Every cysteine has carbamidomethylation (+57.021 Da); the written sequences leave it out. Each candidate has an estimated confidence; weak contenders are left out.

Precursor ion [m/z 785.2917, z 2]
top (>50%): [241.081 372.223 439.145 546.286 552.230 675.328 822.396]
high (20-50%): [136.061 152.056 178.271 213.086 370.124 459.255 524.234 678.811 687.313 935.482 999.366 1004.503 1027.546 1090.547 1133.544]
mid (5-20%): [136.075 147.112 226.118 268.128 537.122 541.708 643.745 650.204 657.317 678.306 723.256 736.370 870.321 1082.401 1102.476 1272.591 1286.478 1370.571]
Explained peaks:
y1: 147.112
y3: 372.223
y4: 459.255
y5: 546.286
y6: 675.328
y7: 822.396
y8: 935.482
y9: 1102.476
y6-H2O: 657.317
y9-H3PO4: 1004.503
y10-H3PO4: 1133.544
b2-H3PO4: 241.081
b3-H3PO4: 370.124
b4-H3PO4: 537.122
b5-H3PO4: 650.204
internal PQ: 226.118
Suggested sequence: [+42.0106]-S[+79.9663]EES[+79.9663]LFESSPQK
Estimated confidence: near certain
Alternative assignments: n/a
Theoretical neutral mass: 1568.5685 Da | Intensity explained: 47% | Measured neutral mass: 1568.569 Da | Stretches of unproven order: S1-E3, P10-Q11

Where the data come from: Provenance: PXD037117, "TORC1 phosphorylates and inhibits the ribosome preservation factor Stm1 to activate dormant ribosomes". The study's record names Saccharomyces cerevisiae and Homo sapiens. Sample conditions: extract: phosphopeptides (Fe(III)-IMAC enrichment). The instrument in this experiment was Orbitrap Fusion Lumos.